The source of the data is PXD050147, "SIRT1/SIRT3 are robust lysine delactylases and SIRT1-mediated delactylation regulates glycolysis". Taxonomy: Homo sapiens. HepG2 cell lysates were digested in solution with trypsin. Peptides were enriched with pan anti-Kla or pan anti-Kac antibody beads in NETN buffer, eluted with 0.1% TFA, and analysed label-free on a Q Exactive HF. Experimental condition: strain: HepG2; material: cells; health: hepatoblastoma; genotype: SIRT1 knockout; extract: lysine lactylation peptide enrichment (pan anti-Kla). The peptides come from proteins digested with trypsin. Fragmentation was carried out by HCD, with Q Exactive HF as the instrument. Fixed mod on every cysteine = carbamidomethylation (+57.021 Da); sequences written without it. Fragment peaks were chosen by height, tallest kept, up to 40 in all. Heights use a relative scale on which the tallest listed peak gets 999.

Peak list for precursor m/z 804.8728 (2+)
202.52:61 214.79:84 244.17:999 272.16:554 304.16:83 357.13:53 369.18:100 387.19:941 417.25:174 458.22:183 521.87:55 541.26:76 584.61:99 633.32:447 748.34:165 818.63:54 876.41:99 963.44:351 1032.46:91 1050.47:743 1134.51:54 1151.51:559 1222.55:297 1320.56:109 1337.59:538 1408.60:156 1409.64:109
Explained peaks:
| m/z | ion |
|---|---|
| 304.16 | y2 |
| 417.25 | y3 |
| 633.32 | y5 |
| 748.34 | y6 |
| 876.41 | y7 |
| 963.44 | y8 |
| 1050.47 | y9 |
| 1151.51 | y10 |
| 1222.55 | y11 |
| 1337.59 | y12 |
| 272.16 | b2 |
| 387.19 | b3 |
| 458.22 | b4 |
| 1032.46 | y9-H2O |
| 1134.51 | y10-NH3 |
| 1320.56 | y12-NH3 |
| 369.18 | b3-H2O |
| 541.26 | b5-H2O |
| 244.17 | a2 |
Plausible peptides:
1. K[Lactyl]ADATSSQDSELER (high)
Modifications: lactylation on K1; Molecular formula: C63H105N19O30; Monoisotopic mass: 1607.7275 Da; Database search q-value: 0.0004; Protein's organism: Homo sapiens; Neutral mass: 1607.731 Da